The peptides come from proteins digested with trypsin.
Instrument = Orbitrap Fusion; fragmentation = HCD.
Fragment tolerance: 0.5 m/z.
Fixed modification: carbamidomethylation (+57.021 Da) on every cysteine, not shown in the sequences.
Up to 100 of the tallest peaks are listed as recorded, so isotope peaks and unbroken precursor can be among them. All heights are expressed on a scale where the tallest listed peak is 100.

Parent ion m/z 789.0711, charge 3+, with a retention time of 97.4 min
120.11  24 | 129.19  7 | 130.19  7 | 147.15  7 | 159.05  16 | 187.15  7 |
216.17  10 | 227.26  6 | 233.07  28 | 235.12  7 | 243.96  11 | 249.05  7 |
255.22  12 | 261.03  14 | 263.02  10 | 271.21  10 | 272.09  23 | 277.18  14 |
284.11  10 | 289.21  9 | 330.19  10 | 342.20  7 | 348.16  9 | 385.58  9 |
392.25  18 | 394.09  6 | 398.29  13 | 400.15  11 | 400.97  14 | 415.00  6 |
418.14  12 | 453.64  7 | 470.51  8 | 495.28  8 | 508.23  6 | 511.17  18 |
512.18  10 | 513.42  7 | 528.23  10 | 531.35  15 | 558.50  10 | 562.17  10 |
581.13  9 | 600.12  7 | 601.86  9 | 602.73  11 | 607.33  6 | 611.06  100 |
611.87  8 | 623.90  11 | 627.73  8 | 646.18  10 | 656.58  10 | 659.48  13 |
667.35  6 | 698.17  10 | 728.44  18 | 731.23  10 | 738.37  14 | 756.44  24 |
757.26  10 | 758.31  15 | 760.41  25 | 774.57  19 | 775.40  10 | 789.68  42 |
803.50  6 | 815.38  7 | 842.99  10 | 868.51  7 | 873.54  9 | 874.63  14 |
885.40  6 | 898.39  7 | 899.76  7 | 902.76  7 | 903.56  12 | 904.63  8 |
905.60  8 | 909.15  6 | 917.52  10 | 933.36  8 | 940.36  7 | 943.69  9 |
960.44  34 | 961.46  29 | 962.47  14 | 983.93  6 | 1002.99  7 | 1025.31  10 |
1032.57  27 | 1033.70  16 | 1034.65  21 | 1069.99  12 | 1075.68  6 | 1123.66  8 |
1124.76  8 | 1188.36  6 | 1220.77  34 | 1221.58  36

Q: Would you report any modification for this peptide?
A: No reportable modification.

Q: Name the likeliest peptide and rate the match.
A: QSAQLLDFEIPYSVDQIEAAK
Conf.: 99%

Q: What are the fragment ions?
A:
120.11	imm. F
129.19	y1-H2O
130.19	y1-NH3
147.15	y1
216.17	b2
271.21	y3-H2O
289.21	y3
398.29	b4-NH3
418.14	y4
528.23	b5
531.35	y5
611.06	y11 2+
659.48	y6
667.35	y12 2+
756.44	b7
757.26	b7 isotope
774.57	y7
775.40	y7 isotope
873.54	y8
885.40	b8-H2O
903.56	b8
904.63	b8 isotope
909.15	b16-H2O 2+
960.44	y9
1032.57	b9
1033.70	b9 isotope
1075.68	y19 2+
1123.66	y10
1220.77	y11

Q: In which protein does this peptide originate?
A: Branched-chain-amino-acid aminotransferase (ilvE, A0A1P8QTZ3), residues 63 to 83.

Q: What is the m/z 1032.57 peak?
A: The ion at m/z 1032.57 is b9, corresponding to the first 9 residues (QSAQLLDFE), charge 1+.

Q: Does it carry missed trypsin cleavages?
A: Missed sites: 0.